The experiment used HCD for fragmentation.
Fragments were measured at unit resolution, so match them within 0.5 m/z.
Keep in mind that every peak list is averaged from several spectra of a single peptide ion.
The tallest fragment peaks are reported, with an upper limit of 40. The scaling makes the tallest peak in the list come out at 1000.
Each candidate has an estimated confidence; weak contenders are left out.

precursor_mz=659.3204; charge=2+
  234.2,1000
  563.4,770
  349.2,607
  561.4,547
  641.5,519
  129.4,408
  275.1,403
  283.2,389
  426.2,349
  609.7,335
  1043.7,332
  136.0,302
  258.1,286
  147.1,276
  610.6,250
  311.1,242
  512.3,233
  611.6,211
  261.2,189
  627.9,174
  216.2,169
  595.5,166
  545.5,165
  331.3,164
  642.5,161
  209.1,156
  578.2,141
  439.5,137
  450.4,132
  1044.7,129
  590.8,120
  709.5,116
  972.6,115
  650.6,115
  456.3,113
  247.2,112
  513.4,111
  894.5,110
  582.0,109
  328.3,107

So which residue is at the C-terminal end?
Lysine (K).

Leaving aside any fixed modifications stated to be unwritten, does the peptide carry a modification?
Nope.

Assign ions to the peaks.
147.1 (y1 +K), 261.2 (y2 +N), 609.7 (y5 +ANY), 972.6 (y8 +TYV), 1043.7 (y9 +A), 590.8 (y10(2+) +H), 275.1 (b2 +HH), 709.5 (b6), 894.5 (b8 +AN), 328.3 (b3-H2O), 247.2 (a2), 650.6 (parent-H2O(2+)), 136.0 (Imm-Y), 1044.7 (y9 isotope)

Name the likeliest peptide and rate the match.
HHATYVANYNK
Confidence in the match: confident

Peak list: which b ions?
b2, b6 and b8.

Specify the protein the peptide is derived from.
Superoxide dismutase [Mn] 3.1, mitochondrial (SODA.4, P09233), residues 63 to 73.

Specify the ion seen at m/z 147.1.
The peak at m/z 147.1 comes from y1, that is, the last residue (K), charge 1+.